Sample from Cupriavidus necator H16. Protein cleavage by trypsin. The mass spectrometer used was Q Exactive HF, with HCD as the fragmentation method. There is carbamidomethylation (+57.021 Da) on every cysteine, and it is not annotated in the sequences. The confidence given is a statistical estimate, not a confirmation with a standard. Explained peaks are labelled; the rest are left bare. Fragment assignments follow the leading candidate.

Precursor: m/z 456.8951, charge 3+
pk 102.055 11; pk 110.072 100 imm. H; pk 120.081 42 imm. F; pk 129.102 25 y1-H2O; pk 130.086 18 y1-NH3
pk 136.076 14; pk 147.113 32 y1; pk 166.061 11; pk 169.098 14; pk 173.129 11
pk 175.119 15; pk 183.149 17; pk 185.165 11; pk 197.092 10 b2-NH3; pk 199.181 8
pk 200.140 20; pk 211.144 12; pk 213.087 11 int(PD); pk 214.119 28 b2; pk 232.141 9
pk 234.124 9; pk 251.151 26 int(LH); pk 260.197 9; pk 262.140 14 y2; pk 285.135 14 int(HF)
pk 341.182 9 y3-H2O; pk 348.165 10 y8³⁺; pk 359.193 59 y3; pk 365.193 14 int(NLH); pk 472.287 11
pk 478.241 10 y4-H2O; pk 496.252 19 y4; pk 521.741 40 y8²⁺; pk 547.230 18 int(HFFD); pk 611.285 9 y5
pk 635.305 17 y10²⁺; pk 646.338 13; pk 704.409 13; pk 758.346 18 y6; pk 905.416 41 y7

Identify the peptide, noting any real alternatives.
VNLHFFDHPDK (prob. 0.99)